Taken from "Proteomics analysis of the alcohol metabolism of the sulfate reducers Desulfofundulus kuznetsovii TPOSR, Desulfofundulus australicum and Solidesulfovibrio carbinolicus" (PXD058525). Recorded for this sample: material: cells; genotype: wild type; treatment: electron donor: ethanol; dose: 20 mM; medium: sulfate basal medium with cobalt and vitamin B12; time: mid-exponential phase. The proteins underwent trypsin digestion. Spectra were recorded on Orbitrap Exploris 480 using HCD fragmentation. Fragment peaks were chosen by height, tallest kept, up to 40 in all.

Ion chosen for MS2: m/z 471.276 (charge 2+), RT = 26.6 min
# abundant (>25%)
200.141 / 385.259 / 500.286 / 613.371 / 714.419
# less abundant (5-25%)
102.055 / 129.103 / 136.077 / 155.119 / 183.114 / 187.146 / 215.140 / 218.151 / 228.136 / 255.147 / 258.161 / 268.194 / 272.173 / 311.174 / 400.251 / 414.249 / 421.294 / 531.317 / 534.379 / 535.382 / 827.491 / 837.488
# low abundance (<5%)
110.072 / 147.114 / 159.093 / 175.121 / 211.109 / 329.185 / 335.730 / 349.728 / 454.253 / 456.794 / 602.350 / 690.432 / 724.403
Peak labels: {"175.121": "y1+", "187.146": "internal-LT-CO", "200.141": "a2+", "211.109": "b2-NH3+", "215.140": "internal-LT", "228.136": "b2+", "255.147": "y2-NH3+", "272.173": "y2+", "311.174": "b3-H2O+", "329.185": "b3+", "385.259": "y3+", "500.286": "y4+", "613.371": "y5+", "714.419": "y6+"}
Suggested sequence: NLTLDIPR, probability 0.99
Theoretical neutral mass: 940.5342 Da
Matched intensity: 65%
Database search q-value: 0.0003
Source protein: UvrABC system protein A (C3Y92_07605, A0A4P6HMB8)
Protein positions: 19-26
Precursor neutral mass: 940.537 Da
Order taken from the database: N1-L2